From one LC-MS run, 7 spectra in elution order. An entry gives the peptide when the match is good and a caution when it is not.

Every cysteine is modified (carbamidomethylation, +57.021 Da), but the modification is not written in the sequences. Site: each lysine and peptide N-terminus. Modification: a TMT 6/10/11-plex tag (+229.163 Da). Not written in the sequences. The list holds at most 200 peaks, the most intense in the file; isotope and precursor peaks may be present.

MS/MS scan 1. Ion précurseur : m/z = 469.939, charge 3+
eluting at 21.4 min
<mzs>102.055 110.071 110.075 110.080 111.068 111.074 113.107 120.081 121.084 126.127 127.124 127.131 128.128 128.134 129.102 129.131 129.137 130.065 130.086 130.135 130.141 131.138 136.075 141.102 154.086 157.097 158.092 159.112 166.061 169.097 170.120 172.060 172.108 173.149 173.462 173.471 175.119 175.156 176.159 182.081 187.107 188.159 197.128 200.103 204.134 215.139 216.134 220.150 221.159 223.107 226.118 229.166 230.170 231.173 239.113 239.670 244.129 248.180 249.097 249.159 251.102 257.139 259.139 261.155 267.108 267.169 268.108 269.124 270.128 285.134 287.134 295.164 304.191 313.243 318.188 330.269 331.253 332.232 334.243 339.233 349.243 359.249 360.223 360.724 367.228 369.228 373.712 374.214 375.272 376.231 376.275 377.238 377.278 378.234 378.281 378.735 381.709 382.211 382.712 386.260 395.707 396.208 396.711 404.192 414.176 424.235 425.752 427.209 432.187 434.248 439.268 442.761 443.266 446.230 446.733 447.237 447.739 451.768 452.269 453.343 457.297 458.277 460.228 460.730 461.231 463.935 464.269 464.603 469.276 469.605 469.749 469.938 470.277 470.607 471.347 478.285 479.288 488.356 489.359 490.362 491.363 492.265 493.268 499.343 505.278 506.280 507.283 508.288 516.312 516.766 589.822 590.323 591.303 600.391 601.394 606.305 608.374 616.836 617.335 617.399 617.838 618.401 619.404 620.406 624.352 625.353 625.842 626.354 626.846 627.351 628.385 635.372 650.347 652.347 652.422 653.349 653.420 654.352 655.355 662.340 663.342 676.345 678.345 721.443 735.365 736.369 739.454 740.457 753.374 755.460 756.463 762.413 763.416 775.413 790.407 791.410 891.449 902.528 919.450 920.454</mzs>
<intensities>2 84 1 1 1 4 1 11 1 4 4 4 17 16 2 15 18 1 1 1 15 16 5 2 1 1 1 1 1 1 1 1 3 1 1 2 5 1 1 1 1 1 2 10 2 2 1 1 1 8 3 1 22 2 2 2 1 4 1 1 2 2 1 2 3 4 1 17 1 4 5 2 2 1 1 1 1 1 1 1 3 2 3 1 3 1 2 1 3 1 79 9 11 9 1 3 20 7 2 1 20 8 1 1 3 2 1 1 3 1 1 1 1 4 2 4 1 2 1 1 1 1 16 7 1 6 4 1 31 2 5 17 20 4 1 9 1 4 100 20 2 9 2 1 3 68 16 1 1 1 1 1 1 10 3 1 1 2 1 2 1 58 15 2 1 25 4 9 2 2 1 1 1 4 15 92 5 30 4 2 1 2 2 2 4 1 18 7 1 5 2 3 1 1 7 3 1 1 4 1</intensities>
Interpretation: FEFHEIK
Reliability: secure, 99%
Next best: nothing close
Marked peaks:
  102.055 Imm-E
  110.071 Imm-H
  120.081 Imm-F
  121.084 Imm-F+i
  126.127 reporter
  127.124 reporter
  127.131 reporter
  128.128 reporter
  128.134 reporter
  129.131 reporter
  129.137 reporter
  130.135 reporter
  130.141 reporter
  131.138 reporter
  230.170 intact tag
  231.173 intact tag+i
  239.113 internal HE-CO
  249.097 internal HE-H2O
  257.139 internal FH-CO
  267.108 internal HE
  285.134 internal FH
  349.243 a1
  359.249 y1-NH3
  369.228 y4-H2O²⁺
  376.275 y1
  377.238 b1
  377.278 y1+i
  378.234 y4²⁺
  378.281 y1+2i
  378.735 y4²⁺+i
  395.707 b4²⁺
  396.208 b4²⁺+i
  396.711 b4²⁺+2i
  414.176 internal EFH
  442.761 y5-H2O²⁺
  451.768 y5²⁺
  452.269 y5²⁺+i
  460.228 b5²⁺
  460.730 b5²⁺+i
  461.231 b5²⁺+2i
  463.935 precursor-H2O³⁺
  464.269 precursor-H2O³⁺+i
  464.603 precursor-H2O³⁺+2i
  469.938 precursor³⁺
  470.277 precursor³⁺+i
  470.607 precursor³⁺+2i
  471.347 y2-H2O
  478.285 a2
  479.288 a2+i
  489.359 y2
  490.362 y2+i
  491.363 y2+2i
  506.280 b2
  507.283 b2+i
  508.288 b2+2i
  516.766 b6²⁺
  600.391 y3-H2O
  601.394 y3-H2O+i
  618.401 y3
  619.404 y3+i
  620.406 y3+2i
  625.353 a3
  626.354 a3+i
  627.351 a3+2i
  653.349 b3
  654.352 b3+i
  655.355 b3+2i
  755.460 y4
  756.463 y4+i
  762.413 a4
  763.416 a4+i
  790.407 b4
  791.410 b4+i
  891.449 a5
  902.528 y5
  919.450 b5
  920.454 b5+i

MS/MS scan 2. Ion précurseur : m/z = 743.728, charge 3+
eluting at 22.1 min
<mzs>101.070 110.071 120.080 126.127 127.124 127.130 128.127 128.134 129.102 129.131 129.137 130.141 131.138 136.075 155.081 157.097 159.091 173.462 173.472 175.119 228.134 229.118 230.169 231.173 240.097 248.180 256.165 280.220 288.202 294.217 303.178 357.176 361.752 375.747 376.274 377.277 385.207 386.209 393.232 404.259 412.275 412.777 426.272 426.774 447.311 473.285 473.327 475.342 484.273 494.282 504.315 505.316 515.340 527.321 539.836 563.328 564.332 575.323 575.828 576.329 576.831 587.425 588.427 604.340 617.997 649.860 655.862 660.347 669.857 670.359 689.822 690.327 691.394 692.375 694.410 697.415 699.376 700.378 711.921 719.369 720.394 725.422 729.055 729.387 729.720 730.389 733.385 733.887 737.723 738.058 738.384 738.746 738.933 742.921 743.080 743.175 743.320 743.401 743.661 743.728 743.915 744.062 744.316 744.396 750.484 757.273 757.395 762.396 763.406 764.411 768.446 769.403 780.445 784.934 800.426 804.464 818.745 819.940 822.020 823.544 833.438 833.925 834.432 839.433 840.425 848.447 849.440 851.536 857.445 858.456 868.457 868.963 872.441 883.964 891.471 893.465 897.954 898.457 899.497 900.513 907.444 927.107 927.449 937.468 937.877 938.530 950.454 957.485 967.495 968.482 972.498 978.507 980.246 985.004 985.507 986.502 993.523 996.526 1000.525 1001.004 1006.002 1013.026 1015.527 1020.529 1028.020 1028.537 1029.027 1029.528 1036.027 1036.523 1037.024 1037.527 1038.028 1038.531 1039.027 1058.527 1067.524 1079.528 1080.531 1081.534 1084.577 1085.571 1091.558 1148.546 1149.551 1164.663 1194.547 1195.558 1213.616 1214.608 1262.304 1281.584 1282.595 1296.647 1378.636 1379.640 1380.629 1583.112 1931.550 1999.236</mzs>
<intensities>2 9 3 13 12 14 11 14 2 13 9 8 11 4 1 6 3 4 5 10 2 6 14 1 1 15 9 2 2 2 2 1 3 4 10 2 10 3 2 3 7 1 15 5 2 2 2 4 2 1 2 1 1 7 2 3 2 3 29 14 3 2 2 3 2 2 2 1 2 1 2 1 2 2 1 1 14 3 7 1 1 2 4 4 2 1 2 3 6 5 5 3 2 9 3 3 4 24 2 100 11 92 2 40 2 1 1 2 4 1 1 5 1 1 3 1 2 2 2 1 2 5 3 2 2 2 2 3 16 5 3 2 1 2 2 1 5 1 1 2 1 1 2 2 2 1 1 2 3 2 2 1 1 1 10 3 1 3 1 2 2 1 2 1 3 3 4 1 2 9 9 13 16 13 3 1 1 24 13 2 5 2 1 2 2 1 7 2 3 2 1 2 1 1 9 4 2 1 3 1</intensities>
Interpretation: KYTPSN(+0.98)GMQAEQFLR
Reliability: secure, 99%
Next best: nothing close
Marked peaks:
  101.070 Imm-Q
  120.080 Imm-F
  126.127 reporter
  127.124 reporter
  127.130 reporter
  128.127 reporter
  128.134 reporter
  129.131 reporter
  129.137 reporter
  130.141 reporter
  131.138 reporter
  136.075 Imm-Y
  175.119 y1
  230.169 intact tag
  231.173 intact tag+i
  288.202 y2
  294.217 b1²⁺
  375.747 b2²⁺
  426.272 b3²⁺
  426.774 b3²⁺+i
  563.328 y4
  564.332 y4+i
  575.828 b6²⁺
  576.329 b6²⁺+i
  576.831 b6²⁺+2i
  587.425 b1
  604.340 b7²⁺
  669.857 b8²⁺
  670.359 b8²⁺+i
  689.822 y12²⁺
  690.327 y12²⁺+i
  692.375 y5
  733.887 b9²⁺
  737.723 precursor-H2O³⁺
  738.058 precursor-H2O³⁺+i
  743.728 precursor³⁺
  744.062 precursor³⁺+i
  744.396 precursor³⁺+2i
  750.484 b2
  763.406 y6
  764.411 y6+i
  769.403 b10²⁺
  823.544 a3
  833.925 b11²⁺
  834.432 b11²⁺+i
  851.536 b3
  891.471 y7
  897.954 b12²⁺
  898.457 b12²⁺+i
  1079.528 y9
  1080.531 y9+i
  1081.534 y9+2i
  1194.547 y10
  1195.558 y10+i
  1281.584 y11
  1282.595 y11+i
  1378.636 y12
  1379.640 y12+i

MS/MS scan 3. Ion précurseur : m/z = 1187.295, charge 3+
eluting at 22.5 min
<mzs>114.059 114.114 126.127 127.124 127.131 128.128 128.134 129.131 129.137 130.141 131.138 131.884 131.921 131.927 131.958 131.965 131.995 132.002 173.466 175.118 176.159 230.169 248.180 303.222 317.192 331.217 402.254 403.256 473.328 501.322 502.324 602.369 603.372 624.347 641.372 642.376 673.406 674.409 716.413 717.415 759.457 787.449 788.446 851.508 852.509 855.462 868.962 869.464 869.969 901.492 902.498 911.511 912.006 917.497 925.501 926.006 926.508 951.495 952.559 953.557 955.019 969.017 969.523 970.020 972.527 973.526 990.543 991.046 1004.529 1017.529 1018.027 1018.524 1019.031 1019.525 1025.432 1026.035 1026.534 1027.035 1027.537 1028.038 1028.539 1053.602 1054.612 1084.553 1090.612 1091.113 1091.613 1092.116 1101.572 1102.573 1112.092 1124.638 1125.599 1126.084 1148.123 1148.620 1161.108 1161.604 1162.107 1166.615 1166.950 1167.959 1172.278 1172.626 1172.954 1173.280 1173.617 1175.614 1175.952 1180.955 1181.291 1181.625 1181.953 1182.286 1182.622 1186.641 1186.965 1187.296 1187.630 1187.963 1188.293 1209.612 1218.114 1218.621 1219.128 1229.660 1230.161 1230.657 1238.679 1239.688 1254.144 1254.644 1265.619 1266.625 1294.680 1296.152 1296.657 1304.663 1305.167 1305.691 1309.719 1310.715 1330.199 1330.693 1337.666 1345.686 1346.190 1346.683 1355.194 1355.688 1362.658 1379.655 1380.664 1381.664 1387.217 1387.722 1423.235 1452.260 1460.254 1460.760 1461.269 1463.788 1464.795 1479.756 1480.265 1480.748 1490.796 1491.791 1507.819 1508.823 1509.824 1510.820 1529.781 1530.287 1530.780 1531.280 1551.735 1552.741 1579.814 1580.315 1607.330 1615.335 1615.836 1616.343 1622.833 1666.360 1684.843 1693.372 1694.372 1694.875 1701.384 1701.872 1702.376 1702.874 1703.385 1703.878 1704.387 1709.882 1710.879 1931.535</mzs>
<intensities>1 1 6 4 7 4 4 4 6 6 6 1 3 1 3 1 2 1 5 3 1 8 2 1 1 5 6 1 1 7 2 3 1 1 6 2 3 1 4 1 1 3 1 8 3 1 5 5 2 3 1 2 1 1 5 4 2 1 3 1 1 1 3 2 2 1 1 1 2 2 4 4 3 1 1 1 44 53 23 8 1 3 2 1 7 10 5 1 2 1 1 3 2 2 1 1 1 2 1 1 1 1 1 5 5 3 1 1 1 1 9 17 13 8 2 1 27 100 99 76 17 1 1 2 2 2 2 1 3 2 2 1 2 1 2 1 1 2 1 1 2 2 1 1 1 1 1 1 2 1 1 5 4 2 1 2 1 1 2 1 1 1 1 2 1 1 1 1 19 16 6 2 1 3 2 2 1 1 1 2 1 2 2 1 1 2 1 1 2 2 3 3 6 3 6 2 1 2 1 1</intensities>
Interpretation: TAVTNANAEYDKLSDPTANATTPLPVQAAR selected as M+1
Reliability: secure, 99%
Next best: nothing close
Marked peaks:
  126.127 reporter
  127.124 reporter
  127.131 reporter
  128.128 reporter
  128.134 reporter
  129.131 reporter
  129.137 reporter
  130.141 reporter
  131.138 reporter
  175.118 y1
  230.169 intact tag
  303.222 a1
  317.192 y3
  331.217 b1
  402.254 b2
  403.256 b2+i
  473.328 a3
  501.322 b3
  502.324 b3+i
  602.369 b4
  603.372 b4+i
  624.347 y6-NH3
  641.372 y6
  642.376 y6+i
  673.406 internal DKLS
  674.409 internal DKLS+i
  716.413 b5
  717.415 b5+i
  759.457 a6
  787.449 b6
  788.446 b6+i
  851.508 y8
  852.509 y8+i
  868.962 b12²⁺
  869.464 b12²⁺+i
  869.969 b12²⁺+2i
  901.492 b7
  902.498 b7+i
  925.501 b13²⁺
  926.006 b13²⁺+i
  926.508 b13²⁺+2i
  952.559 y9
  953.557 y9+i
  969.017 b14²⁺
  969.523 b14²⁺+i
  970.020 b14²⁺+2i
  972.527 b8
  973.526 b8+i
  1017.529 b15-H2O²⁺
  1018.027 b15-NH3²⁺
  1018.524 b15-NH3²⁺+i
  1019.031 b15-NH3²⁺+2i
  1019.525 b15-NH3²⁺+3i
  1026.534 b15²⁺
  1027.035 b15²⁺+i
  1027.537 b15²⁺+2i
  1028.038 b15²⁺+3i
  1053.602 y10
  1054.612 y10+i
  1084.553 b9-NH3
  1090.612 y19²⁺
  1091.113 y19²⁺+i
  1091.613 y19²⁺+2i
  1092.116 y19²⁺+3i
  1101.572 b9
  1102.573 b9+i
  1124.638 y11
  1148.123 y20²⁺
  1148.620 y20²⁺+i
  1161.108 b18²⁺
  1161.604 b18²⁺+i
  1162.107 b18²⁺+2i
  1180.955 precursor-H2O³⁺
  1181.291 precursor-NH3³⁺
  1181.625 precursor-NH3³⁺+i
  1181.953 precursor-NH3³⁺+2i
  1182.286 precursor-NH3³⁺+3i
  1186.965 precursor³⁺
  1187.296 precursor³⁺+i
  1187.630 precursor³⁺+2i
  1187.963 precursor³⁺+3i
  1209.612 b19-NH3²⁺
  1218.114 b19²⁺
  1218.621 b19²⁺+i
  1219.128 b19²⁺+2i
  1229.660 y21²⁺
  1230.161 y21²⁺+i
  1230.657 y21²⁺+2i
  1238.679 y12
  1239.688 y12+i
  1309.719 y13
  1310.715 y13+i
  1345.686 b22-H2O²⁺
  1346.190 b22-H2O²⁺+i
  1346.683 b22-H2O²⁺+2i
  1379.655 b11
  1380.664 b11+i
  1381.664 b11+2i
  1490.796 y15-NH3
  1491.791 y15-NH3+i
  1507.819 y15
  1508.823 y15+i
  1509.824 y15+2i
  1510.820 y15+3i
  1529.781 y27²⁺
  1530.287 y27²⁺+i
  1530.780 y27²⁺+2i
  1531.280 y27²⁺+3i
  1622.833 y16
  1709.882 y17
  1710.879 y17+i

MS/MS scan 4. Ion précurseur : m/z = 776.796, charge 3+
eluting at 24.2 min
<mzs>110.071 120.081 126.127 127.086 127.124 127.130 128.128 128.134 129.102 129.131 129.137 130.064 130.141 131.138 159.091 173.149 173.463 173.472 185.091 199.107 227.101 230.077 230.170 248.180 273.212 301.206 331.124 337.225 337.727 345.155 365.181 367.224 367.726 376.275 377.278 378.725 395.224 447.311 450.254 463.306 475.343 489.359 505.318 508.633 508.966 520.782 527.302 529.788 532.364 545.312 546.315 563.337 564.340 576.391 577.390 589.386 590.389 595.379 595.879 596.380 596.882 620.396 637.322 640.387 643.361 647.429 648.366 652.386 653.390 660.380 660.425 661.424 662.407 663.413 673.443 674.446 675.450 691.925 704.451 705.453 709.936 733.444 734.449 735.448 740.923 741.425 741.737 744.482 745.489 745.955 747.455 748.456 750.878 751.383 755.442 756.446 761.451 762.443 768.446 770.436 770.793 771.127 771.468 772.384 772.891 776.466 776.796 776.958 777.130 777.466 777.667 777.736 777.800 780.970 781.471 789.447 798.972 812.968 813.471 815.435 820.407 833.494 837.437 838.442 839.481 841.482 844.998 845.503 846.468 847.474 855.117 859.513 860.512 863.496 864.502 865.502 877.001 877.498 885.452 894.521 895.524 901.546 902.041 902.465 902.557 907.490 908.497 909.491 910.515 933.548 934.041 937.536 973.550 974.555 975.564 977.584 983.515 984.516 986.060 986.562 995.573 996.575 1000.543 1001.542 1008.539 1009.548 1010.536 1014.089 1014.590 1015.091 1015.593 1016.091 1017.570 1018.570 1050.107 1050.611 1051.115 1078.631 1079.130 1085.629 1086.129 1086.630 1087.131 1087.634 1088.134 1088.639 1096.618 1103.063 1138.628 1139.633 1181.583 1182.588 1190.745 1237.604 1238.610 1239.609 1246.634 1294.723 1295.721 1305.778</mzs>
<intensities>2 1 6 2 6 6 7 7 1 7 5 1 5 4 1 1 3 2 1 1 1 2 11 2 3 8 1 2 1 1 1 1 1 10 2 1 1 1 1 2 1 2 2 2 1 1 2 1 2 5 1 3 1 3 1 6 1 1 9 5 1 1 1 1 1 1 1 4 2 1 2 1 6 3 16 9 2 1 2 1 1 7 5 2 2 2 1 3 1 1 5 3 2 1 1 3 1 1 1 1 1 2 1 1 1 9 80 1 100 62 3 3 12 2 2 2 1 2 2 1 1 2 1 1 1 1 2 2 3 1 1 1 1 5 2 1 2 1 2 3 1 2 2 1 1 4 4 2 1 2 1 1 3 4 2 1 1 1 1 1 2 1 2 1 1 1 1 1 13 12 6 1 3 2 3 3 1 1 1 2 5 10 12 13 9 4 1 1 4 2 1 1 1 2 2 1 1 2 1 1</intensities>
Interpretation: APEIQAAIDKEGAISK
Reliability: secure, 99%
Next best: nothing close
Marked peaks:
  126.127 reporter
  127.124 reporter
  127.130 reporter
  128.128 reporter
  128.134 reporter
  129.131 reporter
  129.137 reporter
  130.141 reporter
  131.138 reporter
  230.170 intact tag
  273.212 a1
  301.206 b1
  376.275 y1
  377.278 y1+i
  463.306 y2
  527.302 b3
  576.391 y3
  577.390 y3+i
  595.879 y7²⁺
  596.380 y7²⁺+i
  596.882 y7²⁺+2i
  640.387 b4
  647.429 y4
  704.451 y5
  705.453 y5+i
  709.936 y9²⁺
  768.446 b5
  770.793 precursor-H2O³⁺
  771.127 precursor-NH3³⁺
  771.468 precursor-NH3³⁺+i
  776.796 precursor³⁺
  777.130 precursor³⁺+i
  777.466 precursor³⁺+2i
  777.800 precursor³⁺+3i
  780.970 y11²⁺
  781.471 y11²⁺+i
  812.968 b11²⁺
  813.471 b11²⁺+i
  833.494 y6
  839.481 b6
  841.482 b12²⁺
  844.998 y12²⁺
  845.503 y12²⁺+i
  877.001 b13²⁺
  877.498 b13²⁺+i
  901.546 y13²⁺
  902.041 y13²⁺+i
  910.515 b7
  933.548 b14²⁺
  1014.590 y15²⁺
  1015.091 y15²⁺+i
  1015.593 y15²⁺+2i
  1016.091 y15²⁺+3i
  1138.628 b9
  1139.633 b9+i
  1190.745 y7
  1305.778 y8

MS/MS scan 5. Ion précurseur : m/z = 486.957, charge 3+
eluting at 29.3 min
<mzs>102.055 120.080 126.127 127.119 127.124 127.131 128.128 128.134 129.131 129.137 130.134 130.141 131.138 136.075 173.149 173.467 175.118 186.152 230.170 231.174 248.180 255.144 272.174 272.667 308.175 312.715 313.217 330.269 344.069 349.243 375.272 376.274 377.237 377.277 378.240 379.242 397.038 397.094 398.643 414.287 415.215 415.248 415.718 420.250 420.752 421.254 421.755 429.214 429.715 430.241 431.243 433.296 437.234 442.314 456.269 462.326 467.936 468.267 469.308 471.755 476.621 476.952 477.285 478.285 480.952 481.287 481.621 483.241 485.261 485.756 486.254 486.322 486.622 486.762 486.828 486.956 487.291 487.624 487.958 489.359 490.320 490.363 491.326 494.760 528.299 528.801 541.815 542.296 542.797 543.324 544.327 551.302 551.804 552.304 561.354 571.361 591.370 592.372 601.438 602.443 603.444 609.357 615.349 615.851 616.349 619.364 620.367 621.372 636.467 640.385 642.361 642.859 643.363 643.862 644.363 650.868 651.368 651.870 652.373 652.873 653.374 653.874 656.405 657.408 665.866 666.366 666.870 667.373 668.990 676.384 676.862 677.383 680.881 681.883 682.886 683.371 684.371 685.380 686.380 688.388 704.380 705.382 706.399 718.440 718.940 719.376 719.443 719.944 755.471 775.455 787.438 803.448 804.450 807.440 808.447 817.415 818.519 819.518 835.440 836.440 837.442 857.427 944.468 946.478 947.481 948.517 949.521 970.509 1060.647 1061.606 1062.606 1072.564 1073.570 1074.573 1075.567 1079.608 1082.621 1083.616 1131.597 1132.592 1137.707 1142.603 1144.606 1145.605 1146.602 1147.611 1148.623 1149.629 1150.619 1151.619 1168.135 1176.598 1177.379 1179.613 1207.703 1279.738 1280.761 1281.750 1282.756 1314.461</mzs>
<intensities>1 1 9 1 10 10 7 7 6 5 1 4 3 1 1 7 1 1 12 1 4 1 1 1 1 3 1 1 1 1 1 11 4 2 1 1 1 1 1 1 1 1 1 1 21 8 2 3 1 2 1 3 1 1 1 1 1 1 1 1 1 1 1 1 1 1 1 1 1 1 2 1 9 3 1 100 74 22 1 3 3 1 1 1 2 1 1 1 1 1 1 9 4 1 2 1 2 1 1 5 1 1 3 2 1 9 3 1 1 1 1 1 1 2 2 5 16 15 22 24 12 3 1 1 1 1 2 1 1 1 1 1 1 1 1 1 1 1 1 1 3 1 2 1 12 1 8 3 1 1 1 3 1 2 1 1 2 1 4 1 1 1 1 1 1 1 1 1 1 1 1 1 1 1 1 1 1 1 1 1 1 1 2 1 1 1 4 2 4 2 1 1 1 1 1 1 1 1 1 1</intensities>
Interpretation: FLESELIK, carrying a sodium ion in place of a proton (+21.982 Da) at an undetermined site
Reliability: probable, 90%
Next best: nothing close
Marked peaks:
  102.055 Imm-E
  120.080 Imm-F
  126.127 reporter
  127.119 reporter
  127.124 reporter
  127.131 reporter
  128.128 reporter
  128.134 reporter
  129.131 reporter
  129.137 reporter
  130.134 reporter
  130.141 reporter
  131.138 reporter
  230.170 intact tag
  231.174 intact tag+i
  349.243 a1
  376.274 y1
  377.237 b1
  377.277 y1+i
  378.240 b1+i
  420.752 y5²⁺
  421.254 y5²⁺+i
  421.755 y5²⁺+2i
  462.326 a2
  480.952 precursor-H2O³⁺
  481.287 precursor-H2O³⁺+i
  481.621 precursor-H2O³⁺+2i
  486.956 precursor³⁺
  487.291 precursor³⁺+i
  487.624 precursor³⁺+2i
  487.958 precursor³⁺+3i
  489.359 y2
  490.320 b2
  490.363 y2+i
  491.326 b2+i
  541.815 y7²⁺
  591.370 a3
  592.372 a3+i
  602.443 y3
  603.444 y3+i
  619.364 b3
  620.367 b3+i
  621.372 b3+2i
  688.388 b4-H2O
  706.399 b4
  857.427 b5
  970.509 b6
  1082.621 y7
  1083.616 y7+i

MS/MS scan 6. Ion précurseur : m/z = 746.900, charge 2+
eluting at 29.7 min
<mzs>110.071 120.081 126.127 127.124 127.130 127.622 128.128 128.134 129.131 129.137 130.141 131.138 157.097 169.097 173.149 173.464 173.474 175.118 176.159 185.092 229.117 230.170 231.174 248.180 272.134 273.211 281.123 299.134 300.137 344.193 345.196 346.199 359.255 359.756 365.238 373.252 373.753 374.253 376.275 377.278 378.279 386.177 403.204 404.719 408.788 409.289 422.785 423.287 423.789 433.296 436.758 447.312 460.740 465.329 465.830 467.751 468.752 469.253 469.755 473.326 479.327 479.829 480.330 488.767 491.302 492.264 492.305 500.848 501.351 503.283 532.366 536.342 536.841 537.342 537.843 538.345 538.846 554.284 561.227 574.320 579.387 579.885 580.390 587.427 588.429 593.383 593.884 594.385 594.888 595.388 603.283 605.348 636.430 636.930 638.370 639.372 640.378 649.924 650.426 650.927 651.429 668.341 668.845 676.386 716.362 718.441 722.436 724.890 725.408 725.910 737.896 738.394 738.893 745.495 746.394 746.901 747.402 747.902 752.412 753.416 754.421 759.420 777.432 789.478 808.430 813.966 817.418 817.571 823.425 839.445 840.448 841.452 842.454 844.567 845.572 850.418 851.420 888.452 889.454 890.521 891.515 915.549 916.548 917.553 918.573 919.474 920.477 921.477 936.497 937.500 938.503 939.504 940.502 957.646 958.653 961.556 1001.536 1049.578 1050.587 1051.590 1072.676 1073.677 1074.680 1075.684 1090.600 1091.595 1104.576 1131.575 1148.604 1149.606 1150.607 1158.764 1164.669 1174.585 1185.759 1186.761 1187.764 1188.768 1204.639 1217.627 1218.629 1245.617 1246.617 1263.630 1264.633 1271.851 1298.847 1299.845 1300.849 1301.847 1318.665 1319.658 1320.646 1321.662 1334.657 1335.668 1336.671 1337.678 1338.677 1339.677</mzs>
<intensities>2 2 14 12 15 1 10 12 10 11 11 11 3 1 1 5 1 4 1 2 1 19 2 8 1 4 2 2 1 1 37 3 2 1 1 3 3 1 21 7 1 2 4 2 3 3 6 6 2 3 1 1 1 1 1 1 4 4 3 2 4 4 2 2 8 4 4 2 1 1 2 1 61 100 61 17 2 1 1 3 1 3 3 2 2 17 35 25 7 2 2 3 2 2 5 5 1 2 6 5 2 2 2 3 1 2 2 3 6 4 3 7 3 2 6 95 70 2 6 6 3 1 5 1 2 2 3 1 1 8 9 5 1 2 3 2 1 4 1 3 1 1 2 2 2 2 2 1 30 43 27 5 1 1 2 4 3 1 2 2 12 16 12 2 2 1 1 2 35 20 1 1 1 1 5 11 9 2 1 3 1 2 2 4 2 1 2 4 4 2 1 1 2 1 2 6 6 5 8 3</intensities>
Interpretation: N(+0.98)FLATLAENNR
Reliability: secure, 99%
Next best: nothing close
Marked peaks:
  120.081 Imm-F
  126.127 reporter
  127.124 reporter
  127.130 reporter
  128.128 reporter
  128.134 reporter
  129.131 reporter
  129.137 reporter
  130.141 reporter
  131.138 reporter
  175.118 y1
  230.170 intact tag
  231.174 intact tag+i
  272.134 y2-NH3
  345.196 b1
  346.199 b1+i
  386.177 y3-NH3
  403.204 y3
  492.264 b2
  603.283 y5
  605.348 b3
  676.386 b4
  716.362 y6
  737.896 precursor-H2O²⁺
  738.394 precursor-NH3²⁺
  738.893 precursor-NH3²⁺+i
  746.901 precursor²⁺
  747.402 precursor²⁺+i
  747.902 precursor²⁺+2i
  759.420 b5-H2O
  777.432 b5
  817.418 y7
  888.452 y8
  889.454 y8+i
  890.521 b6
  961.556 b7
  1001.536 y9
  1090.600 b8
  1091.595 b8+i
  1131.575 y10-NH3
  1148.604 y10
  1149.606 y10+i
  1150.607 y10+2i
  1204.639 b9

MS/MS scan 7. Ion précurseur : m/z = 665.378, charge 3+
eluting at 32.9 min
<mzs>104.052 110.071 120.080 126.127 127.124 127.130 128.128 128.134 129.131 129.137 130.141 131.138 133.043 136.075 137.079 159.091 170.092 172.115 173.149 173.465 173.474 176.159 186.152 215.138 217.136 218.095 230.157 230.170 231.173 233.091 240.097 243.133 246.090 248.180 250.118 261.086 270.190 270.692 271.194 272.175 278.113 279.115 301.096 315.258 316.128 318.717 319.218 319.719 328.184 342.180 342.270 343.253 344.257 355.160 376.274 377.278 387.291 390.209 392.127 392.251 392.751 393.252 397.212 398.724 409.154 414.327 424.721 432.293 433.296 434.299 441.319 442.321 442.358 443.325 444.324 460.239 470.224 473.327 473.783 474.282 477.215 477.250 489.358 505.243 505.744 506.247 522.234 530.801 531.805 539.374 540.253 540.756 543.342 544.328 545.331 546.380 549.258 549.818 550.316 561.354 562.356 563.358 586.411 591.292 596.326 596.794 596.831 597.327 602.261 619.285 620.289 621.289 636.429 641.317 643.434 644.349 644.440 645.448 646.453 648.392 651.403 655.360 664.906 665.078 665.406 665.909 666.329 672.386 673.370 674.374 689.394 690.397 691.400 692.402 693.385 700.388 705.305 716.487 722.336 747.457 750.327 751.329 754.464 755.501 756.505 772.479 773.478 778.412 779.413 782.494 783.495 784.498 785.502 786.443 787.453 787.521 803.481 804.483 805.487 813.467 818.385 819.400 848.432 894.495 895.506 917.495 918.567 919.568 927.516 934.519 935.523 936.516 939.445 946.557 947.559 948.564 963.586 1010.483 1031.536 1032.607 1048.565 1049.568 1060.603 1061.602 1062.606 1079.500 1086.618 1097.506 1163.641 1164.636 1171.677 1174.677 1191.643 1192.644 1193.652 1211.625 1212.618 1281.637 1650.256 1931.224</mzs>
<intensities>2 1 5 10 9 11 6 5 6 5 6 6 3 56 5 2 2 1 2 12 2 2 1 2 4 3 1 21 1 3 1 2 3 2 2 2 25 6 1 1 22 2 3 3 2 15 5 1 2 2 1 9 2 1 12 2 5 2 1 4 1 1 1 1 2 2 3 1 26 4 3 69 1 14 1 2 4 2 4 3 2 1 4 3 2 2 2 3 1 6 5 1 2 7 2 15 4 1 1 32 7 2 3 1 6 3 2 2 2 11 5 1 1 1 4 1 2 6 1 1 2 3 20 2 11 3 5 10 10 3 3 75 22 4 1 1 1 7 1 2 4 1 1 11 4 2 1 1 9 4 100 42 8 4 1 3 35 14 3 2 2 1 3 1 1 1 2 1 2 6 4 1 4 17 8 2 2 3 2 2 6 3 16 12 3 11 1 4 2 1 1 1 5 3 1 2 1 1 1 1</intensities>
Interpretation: none found

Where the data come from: The sample analysed here came from Thermochaetoides thermophila. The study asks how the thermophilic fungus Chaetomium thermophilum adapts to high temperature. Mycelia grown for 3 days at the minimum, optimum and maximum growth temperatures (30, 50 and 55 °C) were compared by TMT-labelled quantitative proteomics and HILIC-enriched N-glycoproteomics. The sample was digested using trypsin. The mass spectrometer used was Q Exactive Plus, with HCD as the fragmentation method.